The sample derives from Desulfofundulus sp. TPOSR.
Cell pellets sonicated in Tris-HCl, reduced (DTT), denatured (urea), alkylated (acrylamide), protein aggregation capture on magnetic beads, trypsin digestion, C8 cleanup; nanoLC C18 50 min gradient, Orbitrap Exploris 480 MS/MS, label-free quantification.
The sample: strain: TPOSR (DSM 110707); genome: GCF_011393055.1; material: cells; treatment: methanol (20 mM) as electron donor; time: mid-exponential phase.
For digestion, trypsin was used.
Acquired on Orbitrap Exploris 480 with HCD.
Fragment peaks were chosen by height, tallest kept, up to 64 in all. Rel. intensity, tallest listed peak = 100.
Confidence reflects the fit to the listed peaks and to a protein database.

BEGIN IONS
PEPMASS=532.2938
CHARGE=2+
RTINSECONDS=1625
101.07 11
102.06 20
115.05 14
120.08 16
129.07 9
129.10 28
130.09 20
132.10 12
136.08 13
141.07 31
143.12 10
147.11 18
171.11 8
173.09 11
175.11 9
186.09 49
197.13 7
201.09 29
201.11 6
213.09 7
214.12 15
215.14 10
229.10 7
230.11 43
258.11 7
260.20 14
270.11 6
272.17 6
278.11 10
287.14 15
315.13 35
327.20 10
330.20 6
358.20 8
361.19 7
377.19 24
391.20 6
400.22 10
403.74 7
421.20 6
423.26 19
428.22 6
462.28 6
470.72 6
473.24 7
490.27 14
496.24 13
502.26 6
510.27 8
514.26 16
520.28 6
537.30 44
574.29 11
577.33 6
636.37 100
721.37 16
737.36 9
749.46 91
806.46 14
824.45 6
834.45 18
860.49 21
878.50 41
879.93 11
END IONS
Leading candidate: GGAEIVNYLK (0.99)
Modified residues: none | Formula: C48H78N12O15 | Mass error: +2.0 ppm | Share of listed intensity explained: 66% | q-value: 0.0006 | Stretches of unproven order: none
Peak assignments:
y1 147.11
y2 260.20
y3 423.26
y4 537.30
y5 636.37
y6 749.46
y7 878.50
b2 115.05
b3 186.09
b4 315.13
b5 428.22
y1-H2O 129.10
y1-NH3 130.09
y4-NH3 520.28
y7-H2O 860.49
a4 287.14
a5 400.22
int. GA-CO 101.07
int. GA 129.07
int. AE-CO 173.09
int. AE 201.09
int. VN 214.12
int. GAE 258.11
int. NY 278.11
int. IVN 327.20
int. VNY 377.19
int. NYL 391.20
int. IVNY 490.27
immonium E 102.06
immonium Y 136.08